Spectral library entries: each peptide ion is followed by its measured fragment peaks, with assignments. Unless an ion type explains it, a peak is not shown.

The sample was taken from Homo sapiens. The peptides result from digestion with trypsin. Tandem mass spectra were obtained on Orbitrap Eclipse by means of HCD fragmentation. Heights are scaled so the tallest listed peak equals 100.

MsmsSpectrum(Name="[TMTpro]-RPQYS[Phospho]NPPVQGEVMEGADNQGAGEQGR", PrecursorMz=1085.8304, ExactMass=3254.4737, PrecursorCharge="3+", peaks={916.420: (100, "y9"), 516.780: (84, "b6-H3PO4 2+"), 565.306: (68, "b7-H3PO4 2+"), 1032.552: (63, "b6-H3PO4"), 1159.504: (56, "y12"), 674.320: (42, "y7"), 360.198: (36, "y3"), 461.314: (34, "b1"), 820.928: (33, "b12-H3PO4 2+ M+1"), 1288.548: (28, "y13"), 459.758: (24, "b5-H3PO4 2+"), 1419.589: (22, "y14"), 820.427: (21, "b12-H3PO4 2+"), 546.262: (20, "y5"), 918.510: (19, "b5-H3PO4"), 663.868: (19, "b9-H3PO4 2+ M+1"), 175.118: (19, "y1"), 315.129: (18, "int. QGE"), 1031.446: (18, "y10"), 422.238: (18, "int. PPVQ"), 727.396: (18, "b10-H3PO4 2+"), 663.367: (17, "b9-H3PO4 2+"), 608.302: (17, "int. PPVQGE"), 899.394: (17, "y9-NH3"), 158.092: (16, "y1-NH3"), 613.832: (15, "b8-H3PO4 2+"), 821.494: (15, "a4"), 802.378: (14, "y8"), 187.070: (13, "int. GE"), 226.118: (13, "int. PQ"), 756.407: (13, "b11-H3PO4 2+ M+1"), 297.118: (13, "int. QGE-H2O"), 232.139: (12, "y2"), 617.299: (12, "y6"), 294.180: (12, "int. PPV"), 785.352: (11, "y8-NH3"), 669.399: (11, "b3-NH3"), 186.086: (11, "int. QG"), 1519.656: (11, "y15 M+1"), 1102.482: (11, "y11"), 1270.538: (10, "y13-H2O"), 1518.654: (10, "y15"), 343.171: (10, "y3-NH3"), 1705.719: (9, "y17 M+1"), 657.293: (8, "y7-NH3"), 686.426: (8, "b3"), 849.488: (8, "b4"), 1704.717: (8, "y17"), 136.075: (7, "Y immonium"), 318.111: (7, "int. MEG"), 755.906: (7, "b11-H3PO4 2+"), 1142.483: (7, "y12-NH3"), 325.186: (7, "int. PVQ")})
Estimated confidence: 0.99

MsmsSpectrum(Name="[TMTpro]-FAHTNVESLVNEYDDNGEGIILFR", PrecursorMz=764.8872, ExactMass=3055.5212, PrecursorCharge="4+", peaks={586.804: (100, "b8-H2O 2+"), 595.810: (63, "b8 2+"), 552.294: (57, "b7 2+"), 643.347: (54, "b9-H2O 2+"), 438.238: (54, "b5 2+"), 718.460: (49, "y6"), 487.773: (47, "b6 2+"), 136.076: (38, "Y immonium"), 548.355: (34, "y4"), 435.271: (25, "y3"), 904.523: (24, "y8"), 429.233: (23, "b5-H2O 2+"), 523.320: (19, "b2"), 652.352: (18, "b9 2+"), 175.119: (18, "y1"), 322.187: (18, "y2"), 660.379: (15, "b3"), 1248.620: (15, "y11"), 381.217: (15, "b4 2+"), 1018.566: (14, "y9"), 244.093: (12, "int. NE"), 330.693: (12, "b3 2+"), 701.886: (11, "b10 2+"), 1133.592: (11, "y10"), 305.161: (11, "y2-NH3"), 372.211: (10, "b4-H2O 2+"), 823.930: (10, "b12 2+ M+1"), 847.502: (10, "y7"), 543.287: (9, "b7-H2O 2+"), 759.408: (9, "b11 2+ M+1"), 1231.596: (8, "y11-NH3"), 758.907: (8, "b11 2+"), 452.283: (8, "b1"), 823.428: (8, "b12 2+"), 226.082: (8, "int. NE-H2O"), 216.098: (8, "int. TN"), 661.439: (7, "y5"), 478.767: (6, "b6-H2O 2+"), 110.071: (6, "H immonium"), 761.426: (6, "b4"), 214.118: (6, "int. NV"), 1116.568: (6, "y10-NH3"), 875.469: (6, "b5"), 120.081: (6, "F immonium"), 1103.578: (5, "b7"), 284.197: (5, "int. GII"), 974.536: (5, "b6"), 418.245: (5, "y3-NH3"), 1001.540: (4, "y9-NH3"), 632.384: (4, "a3"), 1412.685: (4, "y12 M+1"), 233.165: (4, "int. LF-CO"), 1411.682: (4, "y12"), 279.097: (3, "int. YD"), 343.161: (3, "int. NVE"), 158.092: (3, "y1-NH3"), 1394.658: (3, "y12-NH3"), 1172.600: (3, "b8-H2O"), 227.175: (3, "int. II"), 814.919: (3, "b12-NH3 2+"), 750.398: (3, "b11-NH3 2+"), 187.071: (3, "int. GE"), 261.160: (3, "int. LF"), 230.077: (3, "int. DN"), 199.180: (2, "int. II-CO")})
Estimated confidence: 0.99